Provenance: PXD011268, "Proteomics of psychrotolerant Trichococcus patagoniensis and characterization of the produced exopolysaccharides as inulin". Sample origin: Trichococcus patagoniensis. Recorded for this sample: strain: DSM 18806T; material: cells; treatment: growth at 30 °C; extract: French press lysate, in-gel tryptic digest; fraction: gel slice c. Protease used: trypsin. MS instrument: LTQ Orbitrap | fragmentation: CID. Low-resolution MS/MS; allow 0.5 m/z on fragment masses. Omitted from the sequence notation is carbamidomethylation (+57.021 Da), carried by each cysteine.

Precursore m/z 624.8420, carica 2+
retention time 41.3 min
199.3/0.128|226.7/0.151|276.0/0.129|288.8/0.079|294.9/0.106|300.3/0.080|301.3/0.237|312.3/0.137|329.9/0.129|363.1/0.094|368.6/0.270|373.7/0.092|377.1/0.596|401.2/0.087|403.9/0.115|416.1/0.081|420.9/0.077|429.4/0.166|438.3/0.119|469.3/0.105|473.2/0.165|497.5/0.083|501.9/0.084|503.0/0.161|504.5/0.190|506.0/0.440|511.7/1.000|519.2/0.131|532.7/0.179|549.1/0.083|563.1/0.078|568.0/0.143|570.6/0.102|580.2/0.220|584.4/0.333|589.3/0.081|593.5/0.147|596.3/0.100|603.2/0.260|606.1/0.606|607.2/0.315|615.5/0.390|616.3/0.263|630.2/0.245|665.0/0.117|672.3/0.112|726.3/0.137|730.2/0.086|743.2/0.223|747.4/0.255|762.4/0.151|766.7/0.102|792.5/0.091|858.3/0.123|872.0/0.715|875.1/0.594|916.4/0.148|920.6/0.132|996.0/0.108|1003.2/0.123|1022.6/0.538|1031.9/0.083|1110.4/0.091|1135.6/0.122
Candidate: LLFQQLEMAR
Conf.: 0.99
Chemical formula: C56H93N15O15S
Precursor error: -0.1 ppm
Cleavages seen: 8 of 9
Source protein: Peptidase M50-like protein (C8U37_101171, A0A2T5IR82)
Position in protein: 191-200
Measured neutral mass: 1247.669 Da
Stretches of unproven order: A9-R10
Explained peaks: {"y3": 377.1, "y4": 506.0, "y6": 747.4, "y7": 875.1, "y7++": 438.3, "y8": 1022.6, "y8++": 511.7, "y9": 1135.6, "b4": 501.9, "b5": 630.2, "b6": 743.2, "b8": 1003.2, "b6-NH3": 726.3, "parent-H2O++": 615.5}